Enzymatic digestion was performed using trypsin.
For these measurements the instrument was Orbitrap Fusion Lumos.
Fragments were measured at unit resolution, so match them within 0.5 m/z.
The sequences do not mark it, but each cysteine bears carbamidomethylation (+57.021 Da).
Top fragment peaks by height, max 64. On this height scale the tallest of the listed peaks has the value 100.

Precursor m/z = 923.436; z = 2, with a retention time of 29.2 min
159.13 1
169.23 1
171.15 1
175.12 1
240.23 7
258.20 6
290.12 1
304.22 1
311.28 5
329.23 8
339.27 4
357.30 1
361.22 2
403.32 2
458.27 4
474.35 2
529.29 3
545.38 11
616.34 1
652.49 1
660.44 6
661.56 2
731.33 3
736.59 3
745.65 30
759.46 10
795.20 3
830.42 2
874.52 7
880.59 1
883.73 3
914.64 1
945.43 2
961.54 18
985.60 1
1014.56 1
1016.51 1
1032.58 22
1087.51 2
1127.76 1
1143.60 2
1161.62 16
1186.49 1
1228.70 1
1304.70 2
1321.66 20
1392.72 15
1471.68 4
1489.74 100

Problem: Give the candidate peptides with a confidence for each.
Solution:
1) IGSVPACEASDVDAAVER (prob. 99%)

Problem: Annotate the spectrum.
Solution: 171.15 b2, 240.23 b3-H2O, 258.20 b3, 304.22 y2, 329.23 a4, 339.27 b4-H2O, 357.30 b4, 403.32 y3, 474.35 y4, 545.38 y5, 660.44 y6, 736.59 y14-H2O 2+, 745.65 y14 2+, 759.46 y7, 795.20 y15 2+, 874.52 y8, 961.54 y9, 1014.56 y10-H2O, 1032.58 y10, 1087.51 b11, 1143.60 y11-H2O, 1161.62 y11, 1321.66 y12, 1392.72 y13, 1471.68 y14-H2O, 1489.74 y14

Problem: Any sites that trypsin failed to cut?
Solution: It has none.

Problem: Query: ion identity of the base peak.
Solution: You are looking at y14 at m/z 1489.74, which corresponds to the last 14 residues (PACEASDVDAAVER), charge 1+.

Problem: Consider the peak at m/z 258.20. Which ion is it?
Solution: It is b3 at m/z 258.20: the first 3 residues (IGS), charge 1+.